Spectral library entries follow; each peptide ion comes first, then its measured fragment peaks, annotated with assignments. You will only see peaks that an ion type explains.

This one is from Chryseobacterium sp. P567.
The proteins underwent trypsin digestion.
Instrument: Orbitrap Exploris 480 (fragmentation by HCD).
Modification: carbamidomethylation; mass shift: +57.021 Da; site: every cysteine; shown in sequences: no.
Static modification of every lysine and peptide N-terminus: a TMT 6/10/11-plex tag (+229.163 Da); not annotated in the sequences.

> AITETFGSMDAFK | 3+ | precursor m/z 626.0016
'120.081': 70 [immonium F]
'230.170': 55 [cleaved tag]
'301.207': 6 [b1+]
'334.140': 5 [int. DAF]
'376.276': 100 [y1+]
'414.292': 9 [b2+]
'523.344': 33 [y2+]
'594.380': 17 [y3+]
'644.380': 14 [b4+]
'709.408': 25 [y4+]
'727.419': 14 [b5-H2O+]
'745.430': 21 [b5+]
'874.489': 5 [b6-H2O+]
'949.521': 8 [b7+]
'1018.543': 9 [b8-H2O+]
'1036.549': 5 [b8+]
Probability correct: 0.99

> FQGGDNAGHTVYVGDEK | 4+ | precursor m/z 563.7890
'110.071': 47 [immonium H]
'136.076': 73 [immonium Y]
'145.061': 8 [int. GD-CO]
'157.097': 3 [int. VG]
'167.093': 4 [int. GH-CO]
'173.056': 13 [int. GD]
'195.088': 4 [int. GH]
'217.082': 9 [int. DE-CO]
'221.103': 4 [int. HT-H2O]
'230.170': 22 [cleaved tag]
'239.114': 3 [int. HT]
'244.157': 22 [y2-H2O++]
'245.077': 7 [int. DE]
'272.124': 3 [int. VGD]
'330.182': 4 [y4-H2O++]
'376.276': 98 [y1+]
'377.239': 6 [b1+]
'487.308': 24 [y2-H2O+]
'505.320': 60 [y2+]
'548.756': 3 [b9-NH3++]
'557.267': 51 [b9++]
'598.786': 100 [b10-H2O++]
'607.791': 87 [b10++]
'619.340': 5 [b4+]
'620.345': 30 [y3+]
'648.320': 58 [b11-H2O++]
'657.326': 34 [b11++]
'659.356': 16 [y4-H2O+]
'677.366': 76 [y4+]
'716.355': 5 [b5-H2O+]
'729.851': 7 [b12-H2O++]
'730.352': 7 [b12-H2O++ isotope]
'734.367': 14 [b5+]
'738.857': 24 [b12++]
'776.433': 4 [y5+]
'848.410': 9 [b6+]
'919.447': 13 [b7+]
'959.444': 3 [b8-NH3+]
'976.467': 41 [b8+]
Probability correct: 0.99

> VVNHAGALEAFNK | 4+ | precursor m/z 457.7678
'110.071': 14 [immonium H]
'120.081': 100 [immonium F]
'230.170': 18 [cleaved tag]
'243.134': 1 [int. LE]
'262.118': 1 [int. FN]
'310.684': 1 [y3-NH3++]
'314.171': 2 [int. ALE]
'329.238': 2 [b1+]
'340.208': 24 [b4++]
'367.214': 1 [b5-NH3++]
'375.727': 18 [b5++]
'376.276': 26 [y1+]
'395.725': 3 [b6-NH3++]
'404.238': 53 [b6++]
'428.307': 2 [b2+]
'431.244': 4 [b7-NH3++]
'439.756': 58 [b7++]
'473.292': 10 [y2-NH3+]
'490.319': 45 [y2+]
'496.298': 14 [b8++]
'542.350': 14 [b3+]
'552.310': 1 [b9-NH3++]
'560.819': 22 [b9++]
'587.332': 1 [b10-H2O++]
'596.338': 7 [b10++]
'620.361': 2 [y3-NH3+]
'637.387': 6 [y3+]
'651.413': 2 [a4+]
'679.409': 6 [b4+]
'708.425': 1 [y4+]
'750.445': 3 [b5+]
'807.468': 1 [b6+]
'878.501': 2 [b7+]
Probability correct: 0.99

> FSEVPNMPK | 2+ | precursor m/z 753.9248
'212.103': 8 [int. PN]
'230.170': 58 [cleaved tag]
'343.143': 3 [int. PNM]
'349.243': 10 [a1+]
'376.276': 11 [y1+]
'377.238': 18 [b1+]
'408.235': 1 [y5++]
'436.276': 3 [a2+]
'464.270': 13 [b2+]
'473.328': 80 [y2+]
'565.318': 16 [a3+]
'575.302': 4 [b3-H2O+]
'586.358': 1 [y3-H2O+]
'593.312': 84 [b3+]
'604.368': 13 [y3+]
'664.386': 20 [a4+]
'692.381': 69 [b4+]
'701.384': 1 [y4-NH3+]
'718.411': 7 [y4+]
'744.915': 5 [prec-H2O++]
'745.409': 10 [prec-NH3++]
'789.431': 3 [b5+]
'798.438': 4 [y5-NH3+]
'815.462': 100 [y5+]
'875.481': 3 [a6+]
'903.475': 20 [b6+]
'914.532': 11 [y6+]
'1006.520': 8 [a7+]
'1034.516': 19 [b7+]
'1043.573': 3 [y7+]
'1130.605': 11 [y8+]
Probability correct: 0.99

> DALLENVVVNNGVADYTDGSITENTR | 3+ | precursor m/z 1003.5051
'136.076': 10 [immonium Y]
'171.149': 4 [int. VV-CO]
'172.072': 5 [int. NG]
'175.119': 10 [y1+]
'186.124': 4 [int. NV-CO]
'199.144': 3 [int. VV]
'214.119': 6 [int. NV]
'226.082': 7 [int. EN-H2O]
'229.093': 15 [int. NN]
'244.093': 10 [int. EN]
'271.140': 5 [int. NGV]
'276.167': 5 [y2+]
'286.115': 14 [int. NNG]
'313.187': 4 [int. NVV]
'345.198': 5 [b1+]
'385.183': 12 [int. VNNG]
'390.210': 16 [y3+]
'416.234': 8 [b2+]
'519.252': 9 [y4+]
'529.318': 34 [b3+]
'620.300': 26 [y5+]
'642.403': 44 [b4+]
'733.384': 11 [y6+]
'771.445': 46 [b5+]
'820.415': 6 [y7+]
'857.493': 5 [a6+]
'877.437': 52 [y8+]
'885.487': 100 [b6+]
'956.560': 10 [a7+]
'984.556': 77 [b7+]
'992.464': 19 [y9+]
'1066.603': 4 [b8-NH3+]
'1083.625': 60 [b8+]
'1093.512': 29 [y10+]
'1182.693': 24 [b9+]
'1256.575': 27 [y11+]
'1296.737': 5 [b10+]
'1371.602': 23 [y12+]
'1424.630': 5 [y13-H2O+]
'1442.639': 47 [y13+]
'1541.706': 4 [y14+]
'1598.728': 7 [y15+]
'1712.774': 3 [y16+]
'1826.815': 4 [y17+]
Probability correct: 0.99